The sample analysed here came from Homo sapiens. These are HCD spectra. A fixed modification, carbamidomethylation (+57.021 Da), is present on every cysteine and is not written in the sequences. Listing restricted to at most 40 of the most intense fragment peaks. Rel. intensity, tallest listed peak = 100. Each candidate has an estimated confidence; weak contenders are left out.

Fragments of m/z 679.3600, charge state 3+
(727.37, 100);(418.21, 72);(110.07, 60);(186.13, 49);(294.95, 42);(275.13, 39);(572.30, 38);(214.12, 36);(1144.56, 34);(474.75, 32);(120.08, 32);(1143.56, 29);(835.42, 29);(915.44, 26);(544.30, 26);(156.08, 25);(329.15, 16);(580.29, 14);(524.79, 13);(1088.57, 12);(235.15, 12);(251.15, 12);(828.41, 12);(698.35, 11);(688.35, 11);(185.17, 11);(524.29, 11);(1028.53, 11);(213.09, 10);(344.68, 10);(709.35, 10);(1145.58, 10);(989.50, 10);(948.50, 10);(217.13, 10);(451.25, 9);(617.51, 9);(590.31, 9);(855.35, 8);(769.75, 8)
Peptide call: FPDQPIHIVYVPSHLHH (90%)
Mods: none
Chemical formula: C97H138N26O23
Theoretical neutral mass: 2035.0428 Da
Mass error: +7.5 ppm
Source protein: [Pyruvate dehydrogenase (acetyl-transferring)] kinase isozyme 4, mitochondrial (PDK4, Q16654)
Species: Homo sapiens
Ion assignments:
ion	m/z
Imm-H	110.07
Imm-F	120.08
y1	156.08
int. PD	213.09
a2	217.13
int. IH	251.15
y2-H2O	275.13
b7(2+)	418.21
b8(2+)	474.75
b9(2+)	524.29
b9(2+) isotope	524.79
int. PSHLH	572.30
int. PDQPIH	688.35
b6	698.35
y6	727.37
b7	835.42
b8	948.50
y8	989.50
y9	1088.57